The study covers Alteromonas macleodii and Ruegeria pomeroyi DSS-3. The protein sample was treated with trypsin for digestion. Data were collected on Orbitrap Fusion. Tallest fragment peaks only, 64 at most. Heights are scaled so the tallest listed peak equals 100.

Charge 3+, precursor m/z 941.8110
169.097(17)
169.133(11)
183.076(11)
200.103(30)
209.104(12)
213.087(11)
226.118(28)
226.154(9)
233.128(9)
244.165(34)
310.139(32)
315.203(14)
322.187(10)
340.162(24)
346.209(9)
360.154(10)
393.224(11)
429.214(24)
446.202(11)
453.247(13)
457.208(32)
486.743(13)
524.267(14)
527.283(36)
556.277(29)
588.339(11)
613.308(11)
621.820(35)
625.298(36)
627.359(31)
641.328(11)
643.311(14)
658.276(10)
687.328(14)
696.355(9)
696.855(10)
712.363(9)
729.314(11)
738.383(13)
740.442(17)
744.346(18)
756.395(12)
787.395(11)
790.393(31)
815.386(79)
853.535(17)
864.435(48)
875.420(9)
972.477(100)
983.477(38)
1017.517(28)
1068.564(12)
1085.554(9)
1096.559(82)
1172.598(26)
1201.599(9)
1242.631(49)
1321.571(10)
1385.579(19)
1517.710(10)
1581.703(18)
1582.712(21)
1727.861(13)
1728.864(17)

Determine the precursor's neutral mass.
The calculation (m/z − 1.00728) × 3 returns 2822.411 Da.

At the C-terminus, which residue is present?
It is lysine (K).

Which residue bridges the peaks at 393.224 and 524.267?
Gap: 131.043 | Match: methionine (M) | Residue mass: 131.040

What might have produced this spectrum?
HAIAMYGAPALPPDFVSLPYANPDAPK [99%]

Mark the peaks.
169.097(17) int AP
169.133(11) unknown
183.076(11) unknown
200.103(30) unknown
209.104(12) b2
213.087(11) int PD
226.118(28) int GAP
226.154(9) y2-H2O
233.128(9) unknown
244.165(34) y2
310.139(32) int PPD
315.203(14) y3
322.187(10) b3
340.162(24) unknown
346.209(9) unknown
360.154(10) int PDF
393.224(11) b4
429.214(24) y8-H2O²⁺
446.202(11) int PYAN
453.247(13) unknown
457.208(32) int PPDF
486.743(13) y9²⁺
524.267(14) b5
527.283(36) y5
556.277(29) int PPDFV
588.339(11) unknown
613.308(11) unknown
621.820(35) unknown
625.298(36) unknown
627.359(31) unknown
641.328(11) y6
643.311(14) int PPDFVS
658.276(10) unknown
687.328(14) b6
696.355(9) unknown
696.855(10) unknown
712.363(9) y7
729.314(11) unknown
738.383(13) unknown
740.442(17) unknown
744.346(18) b7
756.395(12) unknown
787.395(11) a8
790.393(31) unknown
815.386(79) b8
853.535(17) unknown
864.435(48) y16²⁺
875.420(9) y8
972.477(100) y9
983.477(38) b10
1017.517(28) unknown
1068.564(12) a11
1085.554(9) y10
1096.559(82) b11
1172.598(26) y11
1201.599(9) unknown
1242.631(49) unknown
1321.571(10) unknown
1385.579(19) unknown
1517.710(10) unknown
1581.703(18) unknown
1582.712(21) unknown
1727.861(13) y16
1728.864(17) y16 isotope
Probable second peptide in the scan: AQFTM(ox)LFDHYDPVPQNISDEIQAK/3 at m/z 941.78, with b2 200.103, y3 346.209, y5 588.339, y7 790.393, y9 1017.517, y11 1242.631, b11 1385.579, b13 1581.703